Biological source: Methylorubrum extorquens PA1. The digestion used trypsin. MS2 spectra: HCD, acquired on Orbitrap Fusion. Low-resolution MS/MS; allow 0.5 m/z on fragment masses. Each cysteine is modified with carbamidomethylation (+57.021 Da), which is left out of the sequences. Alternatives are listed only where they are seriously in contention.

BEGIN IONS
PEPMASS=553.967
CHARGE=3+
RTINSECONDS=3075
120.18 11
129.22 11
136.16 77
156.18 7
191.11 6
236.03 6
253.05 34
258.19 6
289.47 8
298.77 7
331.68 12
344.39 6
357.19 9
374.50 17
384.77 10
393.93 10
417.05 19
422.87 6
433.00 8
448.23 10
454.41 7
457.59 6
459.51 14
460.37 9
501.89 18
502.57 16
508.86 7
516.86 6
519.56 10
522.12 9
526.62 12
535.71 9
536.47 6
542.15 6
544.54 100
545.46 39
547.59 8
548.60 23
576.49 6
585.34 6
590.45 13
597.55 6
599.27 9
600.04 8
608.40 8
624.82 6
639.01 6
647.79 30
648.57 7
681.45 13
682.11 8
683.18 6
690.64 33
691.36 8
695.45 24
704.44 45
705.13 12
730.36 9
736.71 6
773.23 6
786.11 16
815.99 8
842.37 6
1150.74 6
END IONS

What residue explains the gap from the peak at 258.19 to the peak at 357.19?
The match is valine (V): gap 99.00, residue mass 99.07.

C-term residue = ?
Alanine, i.e. A.

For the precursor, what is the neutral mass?
With 1.00728 as the proton mass, (m/z − 1.00728) × 3 = 1658.879 Da.

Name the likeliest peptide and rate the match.
EKVHALTDRFPIYA [confident]

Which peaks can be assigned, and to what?
y_2+ at 253.05; y_9++ at 548.60; b_2+ at 258.19; b_3+ at 357.19; b_8++ at 448.23; b_10++ at 599.27; b_11++ at 647.79; b_12++ at 704.44; b_13++ at 786.11; b_9-H2O++ at 516.86; b_10-H2O++ at 590.45; b_11-H2O++ at 639.01; b_12-H2O++ at 695.45; imm F at 120.18; imm Y at 136.16

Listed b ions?
b2, b3, b8, b10, b11, b12 and b13.

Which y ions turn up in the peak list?
y2 and y9.

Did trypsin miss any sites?
The enzyme failed to cut after K2 and R9, giving a count of 2.

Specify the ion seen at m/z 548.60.
At m/z 548.60 the ion is y_9++, which denotes the last 9 residues (LTDRFPIYA), charge 2+.